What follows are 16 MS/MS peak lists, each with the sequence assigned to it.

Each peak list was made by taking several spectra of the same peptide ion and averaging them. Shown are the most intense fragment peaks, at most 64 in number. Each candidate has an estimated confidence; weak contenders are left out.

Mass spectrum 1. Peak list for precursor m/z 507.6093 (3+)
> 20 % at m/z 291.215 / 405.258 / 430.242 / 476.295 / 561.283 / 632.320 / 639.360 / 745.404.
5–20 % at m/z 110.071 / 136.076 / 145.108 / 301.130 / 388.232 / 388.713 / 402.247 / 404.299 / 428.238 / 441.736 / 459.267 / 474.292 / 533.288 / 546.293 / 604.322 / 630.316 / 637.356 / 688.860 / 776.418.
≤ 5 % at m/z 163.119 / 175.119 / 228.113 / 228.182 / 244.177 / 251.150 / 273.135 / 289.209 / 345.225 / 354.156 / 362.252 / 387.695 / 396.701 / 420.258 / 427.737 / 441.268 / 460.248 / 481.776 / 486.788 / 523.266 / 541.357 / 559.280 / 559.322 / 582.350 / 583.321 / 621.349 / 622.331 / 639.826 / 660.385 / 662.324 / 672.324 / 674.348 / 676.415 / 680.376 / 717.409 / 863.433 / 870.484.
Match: [iTRAQ4plex]-VADMALHYANK[iTRAQ4plex] (prob. 99%)
Explained intensity: 83%
Fragment assignments:
- 110.071: immonium H
- 136.076: immonium Y
- 145.108: whole tag
- 244.177: b1
- 251.150: internal LH
- 273.135: internal HY-CO
- 291.215: y1
- 301.130: internal HY
- 388.232: y2-NH3
- 388.713: y5²⁺
- 402.247: a3
- 405.258: y2
- 430.242: b3
- 441.736: b7²⁺
- 459.267: y3-NH3
- 476.295: y3
- 523.266: b8²⁺
- 533.288: a4
- 546.293: y8²⁺
- 561.283: b4
- 604.322: a5
- 621.349: y4-H2O
- 622.331: y4-NH3
- 630.316: y10-H2O²⁺
- 632.320: b5
- 639.360: y4
- 717.409: a6
- 745.404: b6
- 776.418: y5

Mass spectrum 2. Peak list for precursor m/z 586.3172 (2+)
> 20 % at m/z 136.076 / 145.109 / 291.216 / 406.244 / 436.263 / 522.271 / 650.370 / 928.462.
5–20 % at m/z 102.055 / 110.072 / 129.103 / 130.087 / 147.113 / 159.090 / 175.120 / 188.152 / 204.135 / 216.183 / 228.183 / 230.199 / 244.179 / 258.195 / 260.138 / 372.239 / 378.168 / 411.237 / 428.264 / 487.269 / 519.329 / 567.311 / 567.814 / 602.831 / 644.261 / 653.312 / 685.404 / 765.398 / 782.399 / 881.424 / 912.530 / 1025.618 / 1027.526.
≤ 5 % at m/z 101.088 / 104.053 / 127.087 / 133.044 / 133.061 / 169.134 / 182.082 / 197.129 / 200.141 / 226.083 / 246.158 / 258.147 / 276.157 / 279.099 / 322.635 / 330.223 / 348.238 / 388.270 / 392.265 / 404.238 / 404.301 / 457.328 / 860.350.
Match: [iTRAQ4plex]-VYDMIDK[iTRAQ4plex] (prob. 99%)
Explained intensity: 51%
Fragment assignments:
- 104.053: immonium M
- 136.076: immonium Y
- 145.109: whole tag
- 216.183: a1
- 244.179: b1
- 279.099: internal YD
- 291.216: y1
- 406.244: y2
- 519.329: y3
- 522.271: b3
- 650.370: y4
- 653.312: b4
- 765.398: y5
- 881.424: b6
- 928.462: y6

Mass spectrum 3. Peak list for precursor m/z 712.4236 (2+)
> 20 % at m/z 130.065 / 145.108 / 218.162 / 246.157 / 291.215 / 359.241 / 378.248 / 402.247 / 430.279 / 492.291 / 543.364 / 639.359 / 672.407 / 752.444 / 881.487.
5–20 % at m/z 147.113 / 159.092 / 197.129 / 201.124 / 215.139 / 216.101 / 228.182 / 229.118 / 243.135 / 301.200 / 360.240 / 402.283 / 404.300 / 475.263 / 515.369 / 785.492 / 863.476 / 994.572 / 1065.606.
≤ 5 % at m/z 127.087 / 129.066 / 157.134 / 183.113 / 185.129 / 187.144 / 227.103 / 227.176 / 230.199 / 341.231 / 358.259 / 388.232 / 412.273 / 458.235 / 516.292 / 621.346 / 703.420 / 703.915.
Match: [iTRAQ4plex]-TLAIELFNSK[iTRAQ4plex] (prob. 99%)
Explained intensity: 79%
Fragment assignments:
- 145.108: whole tag
- 157.134: internal LA-CO
- 185.129: internal LA
- 215.139: internal IE-CO
- 218.162: a1
- 243.135: internal IE
- 246.157: b1
- 291.215: y1
- 341.231: b2-H2O
- 359.241: b2
- 360.240: y2-H2O
- 378.248: y2
- 402.283: a3
- 412.273: b3-H2O
- 430.279: b3
- 475.263: y3-NH3
- 492.291: y3
- 515.369: a4
- 543.364: b4
- 621.346: y4-H2O
- 639.359: y4
- 672.407: b5
- 703.420: p-H2O²⁺
- 703.915: p-NH3²⁺
- 752.444: y5
- 785.492: b6
- 863.476: y6-H2O
- 881.487: y6
- 994.572: y7
- 1065.606: y8

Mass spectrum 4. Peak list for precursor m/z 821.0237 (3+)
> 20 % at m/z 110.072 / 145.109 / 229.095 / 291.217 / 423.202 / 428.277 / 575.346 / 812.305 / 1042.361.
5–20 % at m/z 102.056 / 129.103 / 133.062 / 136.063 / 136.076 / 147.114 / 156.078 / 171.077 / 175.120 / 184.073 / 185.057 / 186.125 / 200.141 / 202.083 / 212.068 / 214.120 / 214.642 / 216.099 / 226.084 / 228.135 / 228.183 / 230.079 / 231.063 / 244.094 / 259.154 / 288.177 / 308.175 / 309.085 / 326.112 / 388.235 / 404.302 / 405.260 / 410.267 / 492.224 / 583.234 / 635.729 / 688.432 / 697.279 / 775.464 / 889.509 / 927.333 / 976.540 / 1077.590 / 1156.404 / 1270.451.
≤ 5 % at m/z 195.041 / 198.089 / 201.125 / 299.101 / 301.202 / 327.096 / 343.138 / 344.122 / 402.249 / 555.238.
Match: [iTRAQ4plex]-YDC[Carbamidomethyl]NDDDNNNTSNSLFHK[iTRAQ4plex] (prob. 99%)
Explained intensity: 76%
Fragment assignments:
- 110.072: immonium H
- 136.076: immonium Y
- 145.109: whole tag
- 184.073: internal SN-H2O
- 198.089: internal NT-H2O
- 201.125: internal SL
- 202.083: internal SN
- 214.642: y2²⁺
- 216.099: internal NT
- 229.095: internal NN
- 230.079: internal ND
- 231.063: internal DD
- 288.177: y3²⁺
- 291.217: y1
- 308.175: b1
- 343.138: internal NNN
- 344.122: internal DNN
- 388.235: y5²⁺
- 410.267: y2-H2O
- 423.202: b2
- 428.277: y2
- 555.238: a3
- 575.346: y3
- 583.234: b3
- 688.432: y4
- 697.279: b4
- 775.464: y5
- 812.305: b5
- 889.509: y6
- 927.333: b6
- 976.540: y7
- 1042.361: b7
- 1077.590: y8
- 1156.404: b8
- 1270.451: b9

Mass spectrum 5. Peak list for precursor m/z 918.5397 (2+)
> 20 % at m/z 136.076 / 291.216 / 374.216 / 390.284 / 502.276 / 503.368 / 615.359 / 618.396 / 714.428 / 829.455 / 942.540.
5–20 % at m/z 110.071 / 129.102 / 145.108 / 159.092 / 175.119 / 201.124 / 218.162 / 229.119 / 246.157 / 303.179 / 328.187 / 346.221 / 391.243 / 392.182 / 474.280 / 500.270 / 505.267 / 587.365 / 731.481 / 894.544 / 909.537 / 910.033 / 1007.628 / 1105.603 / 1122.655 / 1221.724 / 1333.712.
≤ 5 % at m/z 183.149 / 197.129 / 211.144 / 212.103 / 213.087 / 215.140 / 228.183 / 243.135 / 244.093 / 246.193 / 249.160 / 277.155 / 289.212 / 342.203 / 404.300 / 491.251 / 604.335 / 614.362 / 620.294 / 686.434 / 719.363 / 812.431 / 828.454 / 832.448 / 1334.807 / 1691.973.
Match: [iTRAQ4plex]-TGAQLVDLYIDLVK[iTRAQ4plex] (prob. 99%)
Explained intensity: 88%
Fragment assignments:
- 136.076: immonium Y
- 145.108: whole tag
- 201.124: internal DL-CO
- 218.162: a1
- 229.119: internal DL
- 246.157: b1
- 249.160: internal LY-CO
- 277.155: internal LY
- 291.216: y1
- 303.179: b2
- 328.187: internal LVD
- 342.203: internal IDL
- 346.221: a3
- 374.216: b3
- 390.284: y2
- 392.182: internal DLY
- 474.280: a4
- 491.251: internal VDLY
- 502.276: b4
- 503.368: y3
- 505.267: internal DLYI
- 587.365: a5
- 615.359: b5
- 618.396: y4
- 686.434: a6
- 714.428: b6
- 731.481: y5
- 812.431: b7-NH3
- 829.455: b7
- 894.544: y6
- 909.537: p-H2O²⁺
- 910.033: p-NH3²⁺
- 942.540: b8
- 1007.628: y7
- 1105.603: b9
- 1122.655: y8
- 1221.724: y9
- 1333.712: b11
- 1334.807: y10

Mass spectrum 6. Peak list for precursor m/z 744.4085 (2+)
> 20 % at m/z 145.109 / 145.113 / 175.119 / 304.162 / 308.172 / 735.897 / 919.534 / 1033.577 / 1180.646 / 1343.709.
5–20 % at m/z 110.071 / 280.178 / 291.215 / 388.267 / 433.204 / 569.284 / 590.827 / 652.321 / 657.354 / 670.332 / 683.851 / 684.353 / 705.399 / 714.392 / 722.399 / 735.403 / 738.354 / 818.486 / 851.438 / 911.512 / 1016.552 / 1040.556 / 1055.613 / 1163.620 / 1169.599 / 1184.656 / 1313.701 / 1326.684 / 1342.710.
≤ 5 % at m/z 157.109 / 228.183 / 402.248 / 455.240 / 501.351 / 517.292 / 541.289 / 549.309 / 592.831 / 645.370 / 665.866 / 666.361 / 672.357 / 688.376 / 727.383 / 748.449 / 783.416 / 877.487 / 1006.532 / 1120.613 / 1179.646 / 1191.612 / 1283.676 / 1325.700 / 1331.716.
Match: [iTRAQ4plex]-YFNTLK[iTRAQ4plex]EER (prob. 99%)
Explained intensity: 62%
Fragment assignments:
- 145.109: whole tag
- 157.109: y1-H2O
- 175.119: y1
- 280.178: a1
- 304.162: y2
- 308.172: b1
- 402.248: internal K[iTRAQ4plex]E
- 433.204: y3
- 455.240: b2
- 517.292: y7²⁺
- 541.289: a3
- 569.284: b3
- 590.827: y8²⁺
- 592.831: b7²⁺
- 652.321: b4-H2O
- 657.354: b8²⁺
- 670.332: b4
- 688.376: y4-NH3
- 705.399: y4
- 735.403: p-H2O²⁺
- 735.897: p-NH3²⁺
- 783.416: b5
- 818.486: y5
- 919.534: y6
- 1016.552: y7-NH3
- 1033.577: y7
- 1055.613: b6
- 1163.620: y8-NH3
- 1180.646: y8
- 1184.656: b7
- 1313.701: b8

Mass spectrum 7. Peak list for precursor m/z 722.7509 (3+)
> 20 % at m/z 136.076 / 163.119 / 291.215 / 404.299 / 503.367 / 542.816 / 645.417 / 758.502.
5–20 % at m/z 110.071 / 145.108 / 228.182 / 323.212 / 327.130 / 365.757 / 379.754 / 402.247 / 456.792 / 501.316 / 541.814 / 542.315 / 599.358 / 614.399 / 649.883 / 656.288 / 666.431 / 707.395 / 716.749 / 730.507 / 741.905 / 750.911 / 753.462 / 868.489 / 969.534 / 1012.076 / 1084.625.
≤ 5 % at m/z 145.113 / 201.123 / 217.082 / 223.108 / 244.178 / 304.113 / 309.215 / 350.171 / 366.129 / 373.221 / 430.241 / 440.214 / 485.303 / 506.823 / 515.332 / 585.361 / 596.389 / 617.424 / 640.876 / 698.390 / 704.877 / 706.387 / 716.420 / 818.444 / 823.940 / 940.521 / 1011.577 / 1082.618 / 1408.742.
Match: [iTRAQ4plex]-VEK[iTRAQ4plex]IPGGDITDSYVLK[iTRAQ4plex] (prob. 99%)
Explained intensity: 81%
Fragment assignments:
- 136.076: immonium Y
- 145.108: whole tag
- 217.082: internal TD
- 244.178: b1
- 291.215: y1
- 304.113: internal TDS
- 323.212: b3²⁺
- 327.130: internal PGGD
- 350.171: internal SYV
- 366.129: internal DSY
- 373.221: b2
- 379.754: b4²⁺
- 402.247: internal EK[iTRAQ4plex]
- 404.299: y2
- 440.214: internal PGGDI
- 456.792: b6²⁺
- 485.303: b7²⁺
- 503.367: y3
- 515.332: internal EK[iTRAQ4plex]I
- 541.814: y8²⁺
- 542.816: b8²⁺
- 599.358: b9²⁺
- 617.424: a3
- 640.876: b10-H2O²⁺
- 645.417: b3
- 649.883: b10²⁺
- 666.431: y4
- 698.390: b11-H2O²⁺
- 704.877: y12²⁺
- 707.395: b11²⁺
- 716.749: p-H2O³⁺
- 730.507: a4
- 741.905: b12-H2O²⁺
- 750.911: b12²⁺
- 753.462: y5
- 758.502: b4
- 868.489: y6
- 969.534: y7
- 1082.618: y8
- 1084.625: b8
- 1408.742: y12

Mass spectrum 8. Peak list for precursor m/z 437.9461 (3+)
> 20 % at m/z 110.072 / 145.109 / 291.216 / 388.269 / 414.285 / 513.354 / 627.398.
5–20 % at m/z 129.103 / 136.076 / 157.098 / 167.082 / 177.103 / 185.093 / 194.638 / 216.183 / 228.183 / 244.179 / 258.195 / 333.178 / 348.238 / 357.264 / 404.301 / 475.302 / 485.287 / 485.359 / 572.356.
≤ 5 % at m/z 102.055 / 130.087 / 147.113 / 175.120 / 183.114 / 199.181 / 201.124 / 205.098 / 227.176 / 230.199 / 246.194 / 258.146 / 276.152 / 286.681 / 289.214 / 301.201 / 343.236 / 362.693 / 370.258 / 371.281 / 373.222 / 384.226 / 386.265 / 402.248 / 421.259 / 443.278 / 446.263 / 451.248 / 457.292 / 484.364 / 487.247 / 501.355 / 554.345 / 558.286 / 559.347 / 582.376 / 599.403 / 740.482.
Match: [iTRAQ4plex]-VLGVNLPSPK[iTRAQ4plex] (prob. 99%)
Explained intensity: 71%
Fragment assignments:
- 129.103: internal GV-CO
- 145.109: whole tag
- 157.098: internal GV
- 167.082: internal PS-H2O
- 185.093: internal PS
- 194.638: y2²⁺
- 216.183: a1
- 244.179: b1
- 286.681: y4²⁺
- 291.216: y1
- 357.264: b2
- 370.258: y2-H2O
- 384.226: internal LGVN
- 388.269: y2
- 414.285: b3
- 457.292: y3-H2O
- 475.302: y3
- 485.359: a4
- 513.354: b4
- 554.345: y4-H2O
- 572.356: y4
- 599.403: a5
- 627.398: b5
- 740.482: b6

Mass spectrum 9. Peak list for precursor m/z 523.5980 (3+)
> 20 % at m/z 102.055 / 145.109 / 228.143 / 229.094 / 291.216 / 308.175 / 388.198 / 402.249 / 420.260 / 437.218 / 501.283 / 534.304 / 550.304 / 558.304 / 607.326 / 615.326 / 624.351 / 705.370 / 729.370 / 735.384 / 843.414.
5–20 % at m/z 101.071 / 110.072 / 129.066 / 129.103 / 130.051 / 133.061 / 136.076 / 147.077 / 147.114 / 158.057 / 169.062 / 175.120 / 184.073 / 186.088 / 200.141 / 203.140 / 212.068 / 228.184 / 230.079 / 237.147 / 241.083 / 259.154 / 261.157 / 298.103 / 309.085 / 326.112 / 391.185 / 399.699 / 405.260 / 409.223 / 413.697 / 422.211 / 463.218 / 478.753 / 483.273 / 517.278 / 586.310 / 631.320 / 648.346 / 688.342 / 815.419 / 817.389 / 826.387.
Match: [iTRAQ4plex]-YEIGQEGNNEK[iTRAQ4plex] (prob. 99%)
Explained intensity: 44%
Fragment assignments:
- 101.071: immonium Q
- 102.055: immonium E
- 136.076: immonium Y
- 145.109: whole tag
- 291.216: y1
- 308.175: b1
- 402.249: y2-H2O
- 409.223: a2
- 420.260: y2
- 437.218: b2
- 517.278: y3-NH3
- 534.304: y3
- 550.304: b3
- 607.326: b4
- 631.320: y10²⁺
- 648.346: y4
- 688.342: y5-NH3
- 705.370: y5
- 735.384: b5
- 817.389: y6-NH3

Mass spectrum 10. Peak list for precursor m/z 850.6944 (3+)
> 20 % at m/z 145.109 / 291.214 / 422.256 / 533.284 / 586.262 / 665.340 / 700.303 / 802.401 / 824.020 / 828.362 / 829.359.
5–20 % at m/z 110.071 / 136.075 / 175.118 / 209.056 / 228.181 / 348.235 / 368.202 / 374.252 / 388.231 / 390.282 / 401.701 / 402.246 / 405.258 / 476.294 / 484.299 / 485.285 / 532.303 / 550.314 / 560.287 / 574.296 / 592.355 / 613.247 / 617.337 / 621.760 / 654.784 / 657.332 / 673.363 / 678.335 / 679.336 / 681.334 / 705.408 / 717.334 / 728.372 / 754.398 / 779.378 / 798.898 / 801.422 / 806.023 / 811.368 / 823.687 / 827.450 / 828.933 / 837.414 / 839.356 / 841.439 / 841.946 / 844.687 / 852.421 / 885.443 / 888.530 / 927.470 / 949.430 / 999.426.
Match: [iTRAQ4plex]-YYDNQGNNENNMM[Oxidation]HDQMK[iTRAQ4plex] (prob. 90%); alternatively [iTRAQ4plex]-YYDNQGNNENNM[Oxidation]MHDQMK[iTRAQ4plex] (prob. 10%)
These differ only in where the modification sits.
Explained intensity: 55%
Fragment assignments for the leading candidate:
- 110.071: immonium H
- 136.075: immonium Y
- 145.109: whole tag
- 291.214: y1
- 401.701: y5²⁺
- 422.256: y2
- 532.303: y3-H2O
- 533.284: y3-NH3
- 550.314: y3
- 586.262: b3
- 654.784: y9²⁺
- 665.340: y4
- 700.303: b4
- 802.401: y5
- 828.362: b5
- 829.359: p-CH4SO³⁺
- 844.687: p-H2O³⁺
- 885.443: y6-CH4SO
- 949.430: y6
- 999.426: b7

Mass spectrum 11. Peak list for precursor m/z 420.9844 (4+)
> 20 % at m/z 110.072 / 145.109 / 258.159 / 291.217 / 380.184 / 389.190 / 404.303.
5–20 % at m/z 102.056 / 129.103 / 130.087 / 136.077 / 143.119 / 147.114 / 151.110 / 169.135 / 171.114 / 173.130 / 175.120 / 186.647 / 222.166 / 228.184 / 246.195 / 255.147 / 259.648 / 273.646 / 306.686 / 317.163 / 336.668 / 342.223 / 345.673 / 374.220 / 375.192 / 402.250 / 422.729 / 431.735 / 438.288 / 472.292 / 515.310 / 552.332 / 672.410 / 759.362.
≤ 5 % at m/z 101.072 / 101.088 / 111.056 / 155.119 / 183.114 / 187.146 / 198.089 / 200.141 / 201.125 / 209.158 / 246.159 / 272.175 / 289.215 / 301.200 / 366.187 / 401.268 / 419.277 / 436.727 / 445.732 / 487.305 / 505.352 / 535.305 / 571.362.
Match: [iTRAQ4plex]-YTHSGSIANTTLK[iTRAQ4plex] (prob. 99%)
Explained intensity: 41%
Fragment assignments:
- 110.072: immonium H
- 136.077: immonium Y
- 145.109: whole tag
- 273.646: b3²⁺
- 291.217: y1
- 317.163: b4²⁺
- 336.668: b5-H2O²⁺
- 345.673: b5²⁺
- 380.184: b6-H2O²⁺
- 389.190: b6²⁺
- 404.303: y2
- 436.727: b7-H2O²⁺
- 445.732: b7²⁺
- 505.352: y3
- 759.362: b6-H2O

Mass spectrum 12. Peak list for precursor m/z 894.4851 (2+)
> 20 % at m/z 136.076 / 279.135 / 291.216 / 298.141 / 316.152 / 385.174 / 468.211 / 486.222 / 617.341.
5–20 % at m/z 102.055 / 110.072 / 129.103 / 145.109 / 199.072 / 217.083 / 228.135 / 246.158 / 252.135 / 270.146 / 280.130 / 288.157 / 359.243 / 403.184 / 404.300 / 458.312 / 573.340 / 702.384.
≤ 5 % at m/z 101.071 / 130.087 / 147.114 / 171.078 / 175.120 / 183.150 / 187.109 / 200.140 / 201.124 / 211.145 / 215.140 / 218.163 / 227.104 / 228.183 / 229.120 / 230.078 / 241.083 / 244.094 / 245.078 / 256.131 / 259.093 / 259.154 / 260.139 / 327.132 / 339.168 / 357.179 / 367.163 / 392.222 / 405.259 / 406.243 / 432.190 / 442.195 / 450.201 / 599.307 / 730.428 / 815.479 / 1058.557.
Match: [iTRAQ4plex]-TIVDELNELPNDK[iTRAQ4plex] (prob. 99%)
Explained intensity: 21%
Fragment assignments:
- 102.055: immonium E
- 145.109: whole tag
- 218.163: a1
- 246.158: b1
- 291.216: y1
- 359.243: b2
- 406.243: y2
- 458.312: b3
- 573.340: b4
- 617.341: y4
- 702.384: b5
- 730.428: y5
- 1058.557: b8

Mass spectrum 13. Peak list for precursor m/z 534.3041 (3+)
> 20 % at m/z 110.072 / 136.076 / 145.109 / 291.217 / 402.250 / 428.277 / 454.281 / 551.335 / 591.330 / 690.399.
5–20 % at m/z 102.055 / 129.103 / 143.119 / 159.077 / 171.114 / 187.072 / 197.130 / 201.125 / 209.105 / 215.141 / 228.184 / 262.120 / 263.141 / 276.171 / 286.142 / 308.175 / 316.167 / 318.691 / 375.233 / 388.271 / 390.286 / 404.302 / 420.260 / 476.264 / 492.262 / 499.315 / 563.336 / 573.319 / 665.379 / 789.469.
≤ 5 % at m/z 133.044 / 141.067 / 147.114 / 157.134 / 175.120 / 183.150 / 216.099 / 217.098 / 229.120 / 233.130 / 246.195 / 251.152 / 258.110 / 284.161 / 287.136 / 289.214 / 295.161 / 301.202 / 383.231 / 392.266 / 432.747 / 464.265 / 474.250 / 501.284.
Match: [iTRAQ4plex]-YPSVVVFNPYK[iTRAQ4plex] (prob. 99%)
Explained intensity: 51%
Fragment assignments:
- 136.076: immonium Y
- 145.109: whole tag
- 262.120: internal FN
- 276.171: y3²⁺
- 284.161: internal PSV
- 291.217: y1
- 308.175: b1
- 383.231: internal PSVV
- 454.281: y2
- 464.265: a3
- 474.250: b3-H2O
- 492.262: b3
- 551.335: y3
- 563.336: a4
- 573.319: b4-H2O
- 591.330: b4
- 665.379: y4
- 690.399: b5
- 789.469: b6

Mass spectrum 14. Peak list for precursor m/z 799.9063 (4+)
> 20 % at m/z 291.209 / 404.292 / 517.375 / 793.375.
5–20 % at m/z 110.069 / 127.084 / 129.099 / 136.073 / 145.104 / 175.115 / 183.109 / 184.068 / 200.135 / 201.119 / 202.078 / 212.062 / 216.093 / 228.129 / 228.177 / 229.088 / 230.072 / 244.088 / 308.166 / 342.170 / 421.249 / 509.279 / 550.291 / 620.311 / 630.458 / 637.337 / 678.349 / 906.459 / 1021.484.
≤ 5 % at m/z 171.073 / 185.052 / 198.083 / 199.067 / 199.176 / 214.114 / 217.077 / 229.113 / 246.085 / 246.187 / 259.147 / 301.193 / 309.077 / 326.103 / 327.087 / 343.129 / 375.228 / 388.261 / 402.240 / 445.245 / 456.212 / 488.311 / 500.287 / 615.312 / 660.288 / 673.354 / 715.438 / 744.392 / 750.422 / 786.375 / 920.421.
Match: [iTRAQ4plex]-YIEQDIDNNSMNINTSEVNNNIIIK[iTRAQ4plex] (prob. 90%)
Explained intensity: 73%
Fragment assignments:
- 136.073: immonium Y
- 145.104: whole tag
- 184.068: internal NS-H2O
- 198.083: internal NT-H2O
- 199.067: internal SE-H2O
- 200.135: internal NI-CO
- 201.119: internal DI-CO
- 202.078: internal NS
- 214.114: internal VN
- 216.093: internal NT
- 217.077: internal SE
- 228.129: internal NI
- 229.088: internal NN
- 229.113: internal DI
- 230.072: internal DN
- 244.088: internal QD
- 246.085: internal MN
- 291.209: y1
- 308.166: b1
- 342.170: internal NIN
- 343.129: internal NNN
- 404.292: y2
- 421.249: b2
- 456.212: internal NNNI
- 517.375: y3
- 550.291: b3
- 630.458: y4
- 678.349: b4
- 793.375: b5
- 906.459: b6
- 1021.484: b7

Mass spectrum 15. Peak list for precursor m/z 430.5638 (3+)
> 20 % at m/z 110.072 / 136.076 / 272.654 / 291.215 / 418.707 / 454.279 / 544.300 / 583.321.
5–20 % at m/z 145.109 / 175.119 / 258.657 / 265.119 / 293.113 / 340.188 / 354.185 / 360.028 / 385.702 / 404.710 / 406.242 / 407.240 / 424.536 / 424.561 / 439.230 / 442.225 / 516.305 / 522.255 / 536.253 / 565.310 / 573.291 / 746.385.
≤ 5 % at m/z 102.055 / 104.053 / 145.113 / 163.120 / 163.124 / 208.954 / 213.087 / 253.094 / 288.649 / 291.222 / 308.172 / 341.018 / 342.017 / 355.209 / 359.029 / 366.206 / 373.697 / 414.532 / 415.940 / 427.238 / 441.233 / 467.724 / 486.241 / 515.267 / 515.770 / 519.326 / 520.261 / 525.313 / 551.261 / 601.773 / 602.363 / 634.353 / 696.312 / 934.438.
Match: [iTRAQ4plex]-YVHYEYK[iTRAQ4plex] (prob. 99%)
Explained intensity: 72%
Fragment assignments:
- 102.055: immonium E
- 110.072: immonium H
- 136.076: immonium Y
- 145.109: whole tag
- 265.119: internal YE-CO
- 272.654: b3²⁺
- 291.215: y1
- 293.113: internal YE
- 308.172: b1
- 354.185: b4²⁺
- 373.697: y4²⁺
- 407.240: b2
- 418.707: b5²⁺
- 424.561: p-H2O³⁺
- 442.225: y5²⁺
- 454.279: y2
- 516.305: a3
- 544.300: b3
- 565.310: y3-H2O
- 583.321: y3
- 746.385: y4

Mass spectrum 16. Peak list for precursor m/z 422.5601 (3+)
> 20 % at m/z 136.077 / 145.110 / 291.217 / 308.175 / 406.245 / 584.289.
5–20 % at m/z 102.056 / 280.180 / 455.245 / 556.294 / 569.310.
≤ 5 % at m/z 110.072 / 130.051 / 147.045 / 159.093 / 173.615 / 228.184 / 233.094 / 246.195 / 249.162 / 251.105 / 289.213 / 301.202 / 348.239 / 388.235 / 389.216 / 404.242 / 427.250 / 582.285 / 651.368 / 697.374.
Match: [iTRAQ4plex]-YFELYDK[iTRAQ4plex] (prob. 99%)
Explained intensity: 93%
Fragment assignments:
- 102.056: immonium E
- 136.077: immonium Y
- 145.110: whole tag
- 280.180: a1
- 291.217: y1
- 308.175: b1
- 388.235: y2-H2O
- 389.216: y2-NH3
- 406.245: y2
- 427.250: a2
- 455.245: b2
- 556.294: a3
- 569.310: y3
- 584.289: b3
- 697.374: b4

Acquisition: Source species: Plasmodium falciparum. Fragmentation was carried out by HCD.